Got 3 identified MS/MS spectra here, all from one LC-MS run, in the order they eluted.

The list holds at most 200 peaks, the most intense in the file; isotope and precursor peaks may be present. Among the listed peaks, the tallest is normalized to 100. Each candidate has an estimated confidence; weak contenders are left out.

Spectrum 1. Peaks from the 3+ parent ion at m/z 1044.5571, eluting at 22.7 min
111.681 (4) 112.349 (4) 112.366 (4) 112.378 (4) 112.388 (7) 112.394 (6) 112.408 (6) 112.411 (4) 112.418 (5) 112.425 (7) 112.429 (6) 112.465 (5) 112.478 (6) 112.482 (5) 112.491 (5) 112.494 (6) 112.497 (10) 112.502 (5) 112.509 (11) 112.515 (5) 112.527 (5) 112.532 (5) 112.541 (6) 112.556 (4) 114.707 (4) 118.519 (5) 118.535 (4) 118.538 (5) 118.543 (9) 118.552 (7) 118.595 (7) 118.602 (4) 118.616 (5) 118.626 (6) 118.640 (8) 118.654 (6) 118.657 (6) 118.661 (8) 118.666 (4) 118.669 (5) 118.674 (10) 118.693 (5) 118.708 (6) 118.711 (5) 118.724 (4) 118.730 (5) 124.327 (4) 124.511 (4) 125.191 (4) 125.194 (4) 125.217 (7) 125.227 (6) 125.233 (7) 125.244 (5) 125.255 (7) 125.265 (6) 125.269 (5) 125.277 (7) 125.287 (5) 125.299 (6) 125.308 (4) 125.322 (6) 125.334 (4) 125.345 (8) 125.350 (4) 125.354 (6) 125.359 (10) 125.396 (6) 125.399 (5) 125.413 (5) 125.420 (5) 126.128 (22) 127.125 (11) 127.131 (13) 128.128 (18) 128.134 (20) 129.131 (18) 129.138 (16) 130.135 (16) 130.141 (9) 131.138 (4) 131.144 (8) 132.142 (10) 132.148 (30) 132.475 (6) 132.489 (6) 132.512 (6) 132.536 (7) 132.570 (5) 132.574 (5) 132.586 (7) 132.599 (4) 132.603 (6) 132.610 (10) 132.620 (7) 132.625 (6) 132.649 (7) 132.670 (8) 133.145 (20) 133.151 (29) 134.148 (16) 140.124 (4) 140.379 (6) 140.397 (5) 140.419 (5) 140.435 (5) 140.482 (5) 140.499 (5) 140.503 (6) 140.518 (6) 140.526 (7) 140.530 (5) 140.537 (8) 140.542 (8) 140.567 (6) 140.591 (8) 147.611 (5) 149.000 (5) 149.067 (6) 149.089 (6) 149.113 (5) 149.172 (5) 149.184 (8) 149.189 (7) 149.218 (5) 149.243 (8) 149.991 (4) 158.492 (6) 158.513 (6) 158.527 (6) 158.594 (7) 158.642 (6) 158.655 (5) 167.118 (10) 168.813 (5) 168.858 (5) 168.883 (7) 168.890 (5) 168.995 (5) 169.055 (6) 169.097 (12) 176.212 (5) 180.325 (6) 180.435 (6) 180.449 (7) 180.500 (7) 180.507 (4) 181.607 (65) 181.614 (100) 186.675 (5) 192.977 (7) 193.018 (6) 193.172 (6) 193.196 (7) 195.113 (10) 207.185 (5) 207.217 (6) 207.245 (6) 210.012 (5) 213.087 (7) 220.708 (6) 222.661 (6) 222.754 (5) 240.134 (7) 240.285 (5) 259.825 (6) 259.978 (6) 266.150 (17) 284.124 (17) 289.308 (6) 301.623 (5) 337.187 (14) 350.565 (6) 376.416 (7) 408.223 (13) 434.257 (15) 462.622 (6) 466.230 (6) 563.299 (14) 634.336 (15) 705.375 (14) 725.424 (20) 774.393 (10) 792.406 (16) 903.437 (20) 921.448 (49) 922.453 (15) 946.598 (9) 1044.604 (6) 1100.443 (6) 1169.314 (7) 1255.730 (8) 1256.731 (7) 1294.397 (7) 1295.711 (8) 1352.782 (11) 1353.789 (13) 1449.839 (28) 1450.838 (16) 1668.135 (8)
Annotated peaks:
946.598  y5
1255.730  y8
1352.782  y9
1449.839  y10
725.424  y10²⁺
434.257  b1
563.299  b2
634.336  b3
705.375  b4
792.406  b5
921.448  b6
774.393  b5-H2O
903.437  b6-H2O
240.134  PAA internal
266.150  PPA internal
284.124  APD internal
337.187  PPAA internal
408.223  PPAAA internal
126.128  tag reporter
127.125  tag reporter
127.131  tag reporter
128.128  tag reporter
128.134  tag reporter
129.131  tag reporter
129.138  tag reporter
130.135  tag reporter
130.141  tag reporter
131.138  tag reporter
131.144  tag reporter
132.142  tag reporter
132.148  tag reporter
133.145  tag reporter
133.151  tag reporter
134.148  tag reporter
922.453  b6+i
1256.731  y8+i
1353.789  y9+i
1450.838  y10+i
Suggested sequence: (+304.21)-EEAASEPPAAAPDAAPPPPDRPIEK(+304.21) (fairly high)
Modified residues: a TMTpro tag on the N-terminus and a TMTpro tag on K25
Monoisotopic mass: 3130.6432 Da
Precursor error: +2.0 ppm
Share of listed intensity explained: 35%
Cleavages seen: 10 of 24

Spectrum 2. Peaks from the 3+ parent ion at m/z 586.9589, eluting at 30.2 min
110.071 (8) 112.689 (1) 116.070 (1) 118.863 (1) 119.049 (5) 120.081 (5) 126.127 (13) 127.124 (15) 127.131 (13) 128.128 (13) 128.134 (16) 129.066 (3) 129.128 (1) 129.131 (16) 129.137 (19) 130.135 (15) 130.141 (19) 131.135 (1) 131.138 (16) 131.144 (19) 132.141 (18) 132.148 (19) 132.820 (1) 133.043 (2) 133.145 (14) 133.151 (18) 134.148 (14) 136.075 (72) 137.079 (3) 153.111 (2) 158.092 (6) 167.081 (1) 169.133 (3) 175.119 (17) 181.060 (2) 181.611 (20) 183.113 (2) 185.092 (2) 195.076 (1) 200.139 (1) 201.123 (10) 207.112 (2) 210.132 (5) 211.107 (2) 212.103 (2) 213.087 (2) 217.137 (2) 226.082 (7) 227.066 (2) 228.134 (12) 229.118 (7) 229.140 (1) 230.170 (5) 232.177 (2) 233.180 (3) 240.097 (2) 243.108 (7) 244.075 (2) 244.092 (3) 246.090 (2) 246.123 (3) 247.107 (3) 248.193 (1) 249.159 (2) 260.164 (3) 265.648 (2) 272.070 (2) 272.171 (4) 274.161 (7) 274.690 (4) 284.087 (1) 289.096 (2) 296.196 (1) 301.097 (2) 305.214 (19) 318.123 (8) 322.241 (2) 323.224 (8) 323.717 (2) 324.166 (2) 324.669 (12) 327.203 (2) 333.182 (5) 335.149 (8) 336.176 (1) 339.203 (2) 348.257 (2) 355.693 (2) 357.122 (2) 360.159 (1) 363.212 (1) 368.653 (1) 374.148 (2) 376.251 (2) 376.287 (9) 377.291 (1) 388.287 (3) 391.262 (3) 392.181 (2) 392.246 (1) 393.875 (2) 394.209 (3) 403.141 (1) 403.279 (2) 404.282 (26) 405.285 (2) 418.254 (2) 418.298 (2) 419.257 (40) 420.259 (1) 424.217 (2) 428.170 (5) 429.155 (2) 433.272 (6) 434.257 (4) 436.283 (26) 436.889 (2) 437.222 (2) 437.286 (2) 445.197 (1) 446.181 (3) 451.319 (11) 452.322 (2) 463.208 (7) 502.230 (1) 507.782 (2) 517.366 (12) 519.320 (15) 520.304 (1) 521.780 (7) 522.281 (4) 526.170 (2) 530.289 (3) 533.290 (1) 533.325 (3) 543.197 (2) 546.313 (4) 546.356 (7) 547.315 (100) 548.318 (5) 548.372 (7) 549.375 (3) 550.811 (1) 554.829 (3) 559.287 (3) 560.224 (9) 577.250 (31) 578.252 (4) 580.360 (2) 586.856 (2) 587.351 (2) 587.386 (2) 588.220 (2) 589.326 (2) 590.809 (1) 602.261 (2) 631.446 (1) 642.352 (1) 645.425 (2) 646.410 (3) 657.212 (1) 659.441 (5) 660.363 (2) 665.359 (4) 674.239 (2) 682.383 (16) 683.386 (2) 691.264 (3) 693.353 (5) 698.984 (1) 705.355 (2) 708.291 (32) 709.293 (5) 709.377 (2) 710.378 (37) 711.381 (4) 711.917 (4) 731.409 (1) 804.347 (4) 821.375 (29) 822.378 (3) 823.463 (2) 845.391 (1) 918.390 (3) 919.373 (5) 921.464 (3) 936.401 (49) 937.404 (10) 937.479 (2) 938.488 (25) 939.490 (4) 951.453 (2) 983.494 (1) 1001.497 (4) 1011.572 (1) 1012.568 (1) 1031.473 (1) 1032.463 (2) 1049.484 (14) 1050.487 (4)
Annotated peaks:
175.119  y1
335.149  y2
463.208  y3
577.250  y4
708.291  y5
821.375  y6
936.401  y7
1049.484  y8
419.257  b1
547.315  b2
710.378  b3
823.463  b4
938.488  b5
158.092  y1-NH3
318.123  y2-NH3
445.197  y3-H2O
446.181  y3-NH3
560.224  y4-NH3
691.264  y5-NH3
804.347  y6-NH3
918.390  y7-H2O
919.373  y7-NH3
1031.473  y8-H2O
1032.463  y8-NH3
530.289  b2-NH3
693.353  b3-NH3
921.464  b5-NH3
391.262  a1
519.320  a2
682.383  a3
201.123  ID-CO internal
229.118  ID internal
243.108  NQ internal
246.090  MN internal
289.096  QC(+57.02) internal
360.159  DLM internal
374.148  MNQ internal
392.181  YID internal
403.141  NQC(+57.02) internal
133.043  imm C(cam)
136.075  imm Y
305.214  tag ion
126.127  tag reporter
127.124  tag reporter
127.131  tag reporter
128.128  tag reporter
128.134  tag reporter
129.128  tag reporter
129.131  tag reporter
129.137  tag reporter
130.135  tag reporter
130.141  tag reporter
131.135  tag reporter
131.138  tag reporter
131.144  tag reporter
132.141  tag reporter
132.148  tag reporter
133.145  tag reporter
133.151  tag reporter
134.148  tag reporter
137.079  imm Y+i
420.259  b1+i
548.318  b2+i
578.252  y4+i
683.386  a3+i
709.293  y5+i
711.381  b3+i
822.378  y6+i
937.404  y7+i
939.490  b5+i
1050.487  y8+i
Suggested sequence: (+304.21)-NQYIDLMNQC(+57.02)R (high)
Modified residues: a TMTpro tag on the N-terminus and carbamidomethylation on C10
Monoisotopic mass: 1757.8514 Da
Precursor error: +2.0 ppm
Share of listed intensity explained: 68%
Cleavages seen: 10 of 10

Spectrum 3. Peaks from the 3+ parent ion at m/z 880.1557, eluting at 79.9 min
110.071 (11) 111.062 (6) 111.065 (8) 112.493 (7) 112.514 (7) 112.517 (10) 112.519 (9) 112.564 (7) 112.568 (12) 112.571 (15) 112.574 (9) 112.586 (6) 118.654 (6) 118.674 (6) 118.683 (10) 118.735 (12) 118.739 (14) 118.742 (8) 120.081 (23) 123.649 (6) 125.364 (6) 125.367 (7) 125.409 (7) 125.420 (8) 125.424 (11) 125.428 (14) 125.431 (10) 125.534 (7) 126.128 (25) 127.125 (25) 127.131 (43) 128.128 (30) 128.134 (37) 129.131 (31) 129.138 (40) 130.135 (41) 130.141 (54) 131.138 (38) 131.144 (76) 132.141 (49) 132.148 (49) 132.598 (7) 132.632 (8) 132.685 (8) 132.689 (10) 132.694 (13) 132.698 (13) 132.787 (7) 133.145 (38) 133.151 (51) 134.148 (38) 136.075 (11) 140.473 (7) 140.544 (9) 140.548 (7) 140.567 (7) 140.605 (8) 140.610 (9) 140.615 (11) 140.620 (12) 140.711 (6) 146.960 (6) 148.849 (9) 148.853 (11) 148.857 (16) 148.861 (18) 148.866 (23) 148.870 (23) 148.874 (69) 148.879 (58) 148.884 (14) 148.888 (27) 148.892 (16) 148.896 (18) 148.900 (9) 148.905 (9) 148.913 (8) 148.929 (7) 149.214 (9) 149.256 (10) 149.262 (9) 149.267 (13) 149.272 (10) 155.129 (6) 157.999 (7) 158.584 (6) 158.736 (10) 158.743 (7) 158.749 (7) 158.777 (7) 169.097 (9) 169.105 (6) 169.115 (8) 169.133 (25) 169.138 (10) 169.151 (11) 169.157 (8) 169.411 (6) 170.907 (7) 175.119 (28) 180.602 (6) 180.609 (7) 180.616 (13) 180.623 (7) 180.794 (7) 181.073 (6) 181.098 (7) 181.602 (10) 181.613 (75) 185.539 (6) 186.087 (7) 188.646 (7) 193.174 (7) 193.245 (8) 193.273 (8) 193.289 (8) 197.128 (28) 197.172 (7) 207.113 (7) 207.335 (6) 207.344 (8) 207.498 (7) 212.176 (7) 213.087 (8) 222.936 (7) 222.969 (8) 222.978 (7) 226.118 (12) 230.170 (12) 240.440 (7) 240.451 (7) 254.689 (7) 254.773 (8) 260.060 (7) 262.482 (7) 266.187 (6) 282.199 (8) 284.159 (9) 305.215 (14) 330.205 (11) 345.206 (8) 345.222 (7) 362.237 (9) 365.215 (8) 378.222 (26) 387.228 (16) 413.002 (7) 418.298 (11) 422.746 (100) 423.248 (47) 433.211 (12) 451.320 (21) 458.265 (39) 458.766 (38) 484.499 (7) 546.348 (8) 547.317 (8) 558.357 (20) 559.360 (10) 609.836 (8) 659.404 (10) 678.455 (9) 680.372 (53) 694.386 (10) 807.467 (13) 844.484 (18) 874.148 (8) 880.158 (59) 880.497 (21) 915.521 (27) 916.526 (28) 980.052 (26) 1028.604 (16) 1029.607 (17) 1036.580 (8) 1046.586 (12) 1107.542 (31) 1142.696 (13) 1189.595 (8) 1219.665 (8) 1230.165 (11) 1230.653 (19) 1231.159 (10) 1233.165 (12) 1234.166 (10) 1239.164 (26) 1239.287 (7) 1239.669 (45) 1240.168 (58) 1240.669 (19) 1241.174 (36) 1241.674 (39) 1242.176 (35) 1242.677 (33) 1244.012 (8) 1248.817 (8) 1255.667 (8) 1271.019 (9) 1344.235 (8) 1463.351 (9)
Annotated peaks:
175.119  y1
680.372  y6
1107.542  y11
1046.586  y19²⁺
362.237  b1
547.317  b3
694.386  b4
807.467  b5
1036.580  b7
980.052  b16²⁺
433.211  y8-NH3²⁺
874.148  p-H2O³⁺
880.158  p³⁺
120.081  imm F
305.215  tag ion
126.128  tag reporter
127.125  tag reporter
127.131  tag reporter
128.128  tag reporter
128.134  tag reporter
129.131  tag reporter
129.138  tag reporter
130.135  tag reporter
130.141  tag reporter
131.138  tag reporter
131.144  tag reporter
132.141  tag reporter
132.148  tag reporter
133.145  tag reporter
133.151  tag reporter
134.148  tag reporter
880.497  p³⁺+i
Suggested sequence: (+304.21)-GANFLTQILLRPGASDLTGSFR (fairly high)
Modified residues: a TMTpro tag on the N-terminus
Monoisotopic mass: 2637.4563 Da
Precursor error: -4.2 ppm
Share of listed intensity explained: 31%
Cleavages seen: 8 of 21

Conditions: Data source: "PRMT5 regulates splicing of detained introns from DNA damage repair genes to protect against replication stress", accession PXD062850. Species: Homo sapiens. Experimental condition: material: Merkel cell carcinoma cells. Digestion was done with trypsin. The measurements used Orbitrap Eclipse as the mass spectrometer and HCD for fragmentation.